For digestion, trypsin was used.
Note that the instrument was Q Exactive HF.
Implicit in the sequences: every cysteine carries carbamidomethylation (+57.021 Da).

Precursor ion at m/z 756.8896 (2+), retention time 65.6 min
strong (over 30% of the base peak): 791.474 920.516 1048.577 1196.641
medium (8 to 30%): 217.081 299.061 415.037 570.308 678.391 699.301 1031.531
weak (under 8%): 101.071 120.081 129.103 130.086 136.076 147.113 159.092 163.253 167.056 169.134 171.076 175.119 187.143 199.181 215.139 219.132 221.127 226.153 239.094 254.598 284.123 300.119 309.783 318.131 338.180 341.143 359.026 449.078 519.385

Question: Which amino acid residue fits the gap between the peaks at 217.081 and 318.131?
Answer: The step is 101.050; threonine (T) has residue mass 101.048 and matches it.

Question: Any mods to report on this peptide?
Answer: No modification to report.

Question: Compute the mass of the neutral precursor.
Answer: Using (m/z − 1.00728) × 2, the mass is 1511.765 Da.

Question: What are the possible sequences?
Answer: TDTFQELQVLYR
Estimated confidence: 99%
Also possible: none close

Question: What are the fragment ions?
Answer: {"y1 +R": 175.119, "y2 +Y": 338.180, "y5 +QVL": 678.391, "y6 +L": 791.474, "y7 +E": 920.516, "y8 +Q": 1048.577, "b2 +TD": 217.081, "b3 +T": 318.131, "b3-H2O": 300.119, "imm Q": 101.071, "imm F": 120.081, "imm Y": 136.076}

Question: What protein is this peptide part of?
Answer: Ysc84 actin-binding domain-containing protein (CHLRE_06g264050v5, A8HX11), residues 229 to 240.

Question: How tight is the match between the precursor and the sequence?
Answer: The error is +1.7 ppm relative to the theoretical m/z of 756.8883.

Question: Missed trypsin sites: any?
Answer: No missed sites.